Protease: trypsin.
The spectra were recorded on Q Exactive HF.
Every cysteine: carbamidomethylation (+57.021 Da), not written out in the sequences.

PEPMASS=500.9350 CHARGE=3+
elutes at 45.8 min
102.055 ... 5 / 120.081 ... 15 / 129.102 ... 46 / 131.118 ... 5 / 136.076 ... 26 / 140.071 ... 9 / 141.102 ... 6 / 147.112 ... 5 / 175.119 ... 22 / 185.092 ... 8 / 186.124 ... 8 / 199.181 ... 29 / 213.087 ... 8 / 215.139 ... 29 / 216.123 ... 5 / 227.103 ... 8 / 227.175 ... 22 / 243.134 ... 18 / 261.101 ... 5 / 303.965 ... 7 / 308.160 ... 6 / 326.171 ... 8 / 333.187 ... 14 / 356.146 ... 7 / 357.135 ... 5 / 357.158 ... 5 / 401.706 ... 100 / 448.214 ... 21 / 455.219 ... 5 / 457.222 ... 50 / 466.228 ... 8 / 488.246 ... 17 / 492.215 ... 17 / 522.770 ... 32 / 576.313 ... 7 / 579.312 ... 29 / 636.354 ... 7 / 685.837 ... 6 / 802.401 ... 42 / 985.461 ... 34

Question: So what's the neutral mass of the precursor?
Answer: In daltons, 1499.783, from (m/z − 1.00728) × 3.

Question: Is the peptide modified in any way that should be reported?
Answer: Yep: deamidation on N10.

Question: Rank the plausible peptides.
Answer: ETLIIEPEKN[+0.9840]ASR
How sure: 0.99
Close rivals: n/a

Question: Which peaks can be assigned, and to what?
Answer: 401.706 y7++, 457.222 y8-H2O++, 802.401 y7+, 522.770 y9++, 579.312 y10++, 199.181 internal-LI-CO, 215.139 internal-TL, 227.175 internal-LI, 175.119 y1+, 448.214 y4+, 243.134 internal-IE, 333.187 y3+, 466.228 y8++, 213.087 b2-H2O+, 326.171 b3-H2O+, 227.103 internal-EP, 576.313 y5+, 356.146 internal-EPE, 102.055 a1+

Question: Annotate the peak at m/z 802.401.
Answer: m/z: 802.401 | Ion: y7+ | Description: the last 7 residues (PEKNASR), charge 1+